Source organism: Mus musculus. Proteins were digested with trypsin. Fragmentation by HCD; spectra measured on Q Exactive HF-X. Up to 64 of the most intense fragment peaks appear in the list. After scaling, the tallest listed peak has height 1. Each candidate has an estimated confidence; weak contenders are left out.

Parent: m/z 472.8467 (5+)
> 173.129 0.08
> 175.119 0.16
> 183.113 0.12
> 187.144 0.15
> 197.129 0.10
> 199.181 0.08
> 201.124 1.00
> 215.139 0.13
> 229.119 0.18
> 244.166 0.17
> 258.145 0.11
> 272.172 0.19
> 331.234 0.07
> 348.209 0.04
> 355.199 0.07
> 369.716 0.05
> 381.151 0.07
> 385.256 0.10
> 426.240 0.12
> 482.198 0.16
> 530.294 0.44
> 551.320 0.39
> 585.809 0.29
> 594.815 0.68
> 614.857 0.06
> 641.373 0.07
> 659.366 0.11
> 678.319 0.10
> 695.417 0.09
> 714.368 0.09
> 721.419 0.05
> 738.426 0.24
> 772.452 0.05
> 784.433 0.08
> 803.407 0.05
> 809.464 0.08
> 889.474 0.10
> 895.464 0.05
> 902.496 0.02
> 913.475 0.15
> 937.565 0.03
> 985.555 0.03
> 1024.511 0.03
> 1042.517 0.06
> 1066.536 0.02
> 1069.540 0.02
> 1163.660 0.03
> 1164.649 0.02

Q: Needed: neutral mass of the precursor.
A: 2359.197 Da, i.e. (m/z − 1.00728) × 5.

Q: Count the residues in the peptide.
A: 21 residues long.

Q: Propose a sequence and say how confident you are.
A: DHQTITIQEMPEKAPAGQLPR, 99%

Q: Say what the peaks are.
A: 175.12 [y(1)] | 272.17 [y(2)] | 369.72 [y(7)++] | 381.15 [b(3)] | 385.26 [y(3)] | 482.20 [b(4)] | 641.37 [y(6)] | 678.32 [b(6)-H2O] | 738.43 [y(7)] | 809.46 [y(8)] | 937.57 [y(9)] | 1163.66 [y(11)]

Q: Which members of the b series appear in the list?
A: b3 and b4.

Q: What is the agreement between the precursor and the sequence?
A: Error +0.7 ppm vs. calculated m/z 472.8464.

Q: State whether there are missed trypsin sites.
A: 1, located after K13.

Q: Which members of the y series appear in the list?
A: y1, y2, y3, y6, y7, y8, y9 and y11.